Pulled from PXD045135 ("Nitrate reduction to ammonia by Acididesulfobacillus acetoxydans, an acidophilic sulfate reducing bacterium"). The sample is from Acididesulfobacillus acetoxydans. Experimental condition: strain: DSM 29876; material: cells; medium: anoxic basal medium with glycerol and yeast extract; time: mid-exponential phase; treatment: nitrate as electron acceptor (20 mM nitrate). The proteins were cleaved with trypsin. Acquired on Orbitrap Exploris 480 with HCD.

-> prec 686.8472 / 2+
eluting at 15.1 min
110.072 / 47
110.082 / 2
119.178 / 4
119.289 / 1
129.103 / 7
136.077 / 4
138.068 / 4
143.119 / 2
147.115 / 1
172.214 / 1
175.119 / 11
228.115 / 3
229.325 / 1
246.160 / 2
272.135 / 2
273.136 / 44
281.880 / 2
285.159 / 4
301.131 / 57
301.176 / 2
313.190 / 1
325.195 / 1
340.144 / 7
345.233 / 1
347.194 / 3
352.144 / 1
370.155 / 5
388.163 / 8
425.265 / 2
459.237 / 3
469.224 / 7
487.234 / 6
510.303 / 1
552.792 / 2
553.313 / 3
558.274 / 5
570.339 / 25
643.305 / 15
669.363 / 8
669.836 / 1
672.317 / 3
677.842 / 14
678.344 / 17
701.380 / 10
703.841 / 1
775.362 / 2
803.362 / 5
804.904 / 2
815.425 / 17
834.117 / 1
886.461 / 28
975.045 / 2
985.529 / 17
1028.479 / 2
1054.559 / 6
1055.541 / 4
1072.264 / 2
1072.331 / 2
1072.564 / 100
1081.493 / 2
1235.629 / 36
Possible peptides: {"HYSVANMPGAVAR": "very strong"}
Monoisotopic mass: 1371.6718 Da | Mass error: +5.9 ppm | Intensity explained: 85% | Cleavages seen: 10 of 12 | From protein: Alanine dehydrogenase (DEACI_2540, A0A8S0WGR0) | Protein positions: 295-307 | Precursor neutral mass: 1371.680 Da | Specificity: one end was not made by the enzyme
Assignments: imm(H) (110.07); imm(Y) (136.08); y1 (175.12); y2 (246.16); a2 (273.14); internal VAN (285.16); b2 (301.13); y3 (345.23); b3-H2O (370.16); b3 (388.16); a4 (459.24); b4-H2O (469.22); b4 (487.23); y6-NH3 (553.31); b5 (558.27); y6 (570.34); b6 (672.32); precursor-H2O++ (677.84); precursor-NH3++ (678.34); y7 (701.38); a7 (775.36); b7 (803.36); y8 (815.43); y9 (886.46); y10 (985.53); b10 (1028.48); y11-H2O (1054.56); y11-NH3 (1055.54); y11 (1072.56); y12 (1235.63)